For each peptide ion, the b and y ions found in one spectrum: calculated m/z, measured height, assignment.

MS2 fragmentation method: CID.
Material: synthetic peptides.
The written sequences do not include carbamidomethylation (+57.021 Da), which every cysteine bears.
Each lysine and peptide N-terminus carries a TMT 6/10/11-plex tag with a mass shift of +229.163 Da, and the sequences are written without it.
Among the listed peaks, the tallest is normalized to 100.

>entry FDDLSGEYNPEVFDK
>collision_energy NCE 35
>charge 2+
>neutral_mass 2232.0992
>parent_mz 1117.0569
1. peak_mz 607.292, abundance 100, label b3
2. peak_mz 1077.578, abundance 96, label y7
3. peak_mz 993.473, abundance 78, label b7
4. peak_mz 963.535, abundance 74, label y6
5. peak_mz 376.276, abundance 70, label y1
6. peak_mz 1270.579, abundance 66, label b9
7. peak_mz 1626.821, abundance 45, label y12
8. peak_mz 1240.641, abundance 43, label y8
9. peak_mz 492.266, abundance 42, label b2
10. peak_mz 1857.838, abundance 36, label b14
11. peak_mz 928.941, abundance 35, label y14^2
12. peak_mz 638.371, abundance 34, label y3
13. peak_mz 1742.811, abundance 31, label b13
14. peak_mz 1513.737, abundance 30, label y11
15. peak_mz 1156.536, abundance 29, label b8
16. peak_mz 864.430, abundance 28, label b6
17. peak_mz 720.377, abundance 27, label b4
18. peak_mz 807.409, abundance 27, label b5
19. peak_mz 1496.674, abundance 27, label b11
20. peak_mz 866.482, abundance 24, label y5
21. peak_mz 539.293, abundance 23, label y7^2
22. peak_mz 1426.705, abundance 21, label y10
23. peak_mz 1595.743, abundance 21, label b12
24. peak_mz 1741.848, abundance 21, label y13
25. peak_mz 491.303, abundance 20, label y2
26. peak_mz 377.239, abundance 19, label b1
27. peak_mz 737.440, abundance 17, label y4
28. peak_mz 685.346, abundance 15, label y9^2
29. peak_mz 871.428, abundance 14, label y13^2
30. peak_mz 813.914, abundance 12, label y12^2
31. peak_mz 1369.684, abundance 11, label y9
32. peak_mz 713.856, abundance 10, label y10^2
33. peak_mz 757.372, abundance 9, label y11^2
34. peak_mz 620.824, abundance 8, label y8^2
35. peak_mz 1367.632, abundance 4, label b10
36. peak_mz 1856.875, abundance 4, label y14
$$$$

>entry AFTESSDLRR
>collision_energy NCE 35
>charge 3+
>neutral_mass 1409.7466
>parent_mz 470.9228
1. peak_mz 222.656, abundance 100, label y3^2
2. peak_mz 367.201, abundance 100, label y6^2
3. peak_mz 618.825, abundance 45, label b9^2
4. peak_mz 678.366, abundance 45, label b4
5. peak_mz 967.457, abundance 34, label b7
6. peak_mz 175.119, abundance 21, label y1
7. peak_mz 549.323, abundance 14, label b3
8. peak_mz 448.276, abundance 7, label b2
9. peak_mz 280.169, abundance 3, label y4^2
10. peak_mz 301.207, abundance 3, label b1
11. peak_mz 331.220, abundance 3, label y2
12. peak_mz 444.304, abundance 3, label y3
13. peak_mz 555.781, abundance 3, label y9^2
14. peak_mz 559.331, abundance 3, label y4
15. peak_mz 765.398, abundance 3, label b5
$$$$

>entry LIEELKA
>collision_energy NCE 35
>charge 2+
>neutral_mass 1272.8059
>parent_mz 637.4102
1. peak_mz 456.338, abundance 100, label b2
2. peak_mz 343.254, abundance 98, label b1
3. peak_mz 592.886, abundance 30, label b6^2
4. peak_mz 931.566, abundance 22, label y6
5. peak_mz 818.482, abundance 15, label y5
6. peak_mz 560.397, abundance 14, label y3
7. peak_mz 585.381, abundance 12, label b3
8. peak_mz 714.424, abundance 11, label b4
9. peak_mz 689.440, abundance 9, label y4
10. peak_mz 447.313, abundance 7, label y2
11. peak_mz 827.508, abundance 5, label b5
12. peak_mz 345.223, abundance 1, label y4^2
$$$$